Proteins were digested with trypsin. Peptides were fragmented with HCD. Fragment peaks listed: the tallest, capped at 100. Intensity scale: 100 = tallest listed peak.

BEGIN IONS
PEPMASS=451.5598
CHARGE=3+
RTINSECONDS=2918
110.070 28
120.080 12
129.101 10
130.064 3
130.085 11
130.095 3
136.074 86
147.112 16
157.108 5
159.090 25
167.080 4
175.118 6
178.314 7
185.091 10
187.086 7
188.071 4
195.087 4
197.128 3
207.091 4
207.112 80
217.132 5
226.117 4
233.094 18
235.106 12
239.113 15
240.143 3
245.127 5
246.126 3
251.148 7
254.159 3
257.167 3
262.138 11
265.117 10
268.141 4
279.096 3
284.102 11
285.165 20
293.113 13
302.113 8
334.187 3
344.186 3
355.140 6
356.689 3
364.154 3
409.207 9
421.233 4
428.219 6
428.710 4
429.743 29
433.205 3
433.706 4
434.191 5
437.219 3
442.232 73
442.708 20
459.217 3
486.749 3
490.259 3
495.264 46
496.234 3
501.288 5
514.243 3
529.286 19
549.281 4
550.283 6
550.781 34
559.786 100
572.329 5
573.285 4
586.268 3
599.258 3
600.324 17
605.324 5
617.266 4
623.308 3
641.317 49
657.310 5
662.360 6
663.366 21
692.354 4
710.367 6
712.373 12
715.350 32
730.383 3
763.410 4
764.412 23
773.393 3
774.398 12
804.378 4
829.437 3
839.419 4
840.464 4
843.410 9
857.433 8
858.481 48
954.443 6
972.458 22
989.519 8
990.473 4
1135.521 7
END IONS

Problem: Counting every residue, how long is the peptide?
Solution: Residue count: 11.

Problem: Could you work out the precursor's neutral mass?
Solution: Result 1351.658 Da; calc: (m/z − 1.00728) × 3.

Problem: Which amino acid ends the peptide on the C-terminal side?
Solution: It is lysine (K).

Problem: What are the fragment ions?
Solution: 120.080 immonium F, 129.101 y1-H2O, 130.085 y1-NH3, 136.074 immonium Y, 147.112 y1, 197.128 internal PV, 207.112 a2, 235.106 b2, 246.126 y4-NH3++, 254.159 internal PR, 262.138 y2, 265.117 internal YE-CO, 293.113 internal YE, 364.154 b3, 409.207 y3, 421.233 y7-NH3++, 429.743 y7++, 486.749 y8-NH3++, 490.259 y4-H2O, 495.264 y8++, 514.243 internal EMPR, 550.781 y9-H2O++, 559.786 y9++, 605.324 y5, 641.317 y10++, 712.373 internal PRPVFD, 840.464 y7-H2O, 858.481 y7, 989.519 y8

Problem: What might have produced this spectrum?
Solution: AYEMPRPVFDK
Reliability: almost certain, 99%

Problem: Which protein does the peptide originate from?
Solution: FGENESH: predicted gene_2.382 protein (FGENESH: predicted gene_2.382, A0A0K3C9N9, Rhodotorula toruloides), residues 272 to 282; it is shared, with other genes numbering 2.

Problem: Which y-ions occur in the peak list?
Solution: y1, y2, y3, y5, y7, y8, y9 and y10.

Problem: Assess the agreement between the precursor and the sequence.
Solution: Against the calculated m/z of 451.5604, the error is -1.4 ppm.

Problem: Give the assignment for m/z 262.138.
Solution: Peak m/z 262.138 -> y2: the last 2 residues (DK), charge 1+.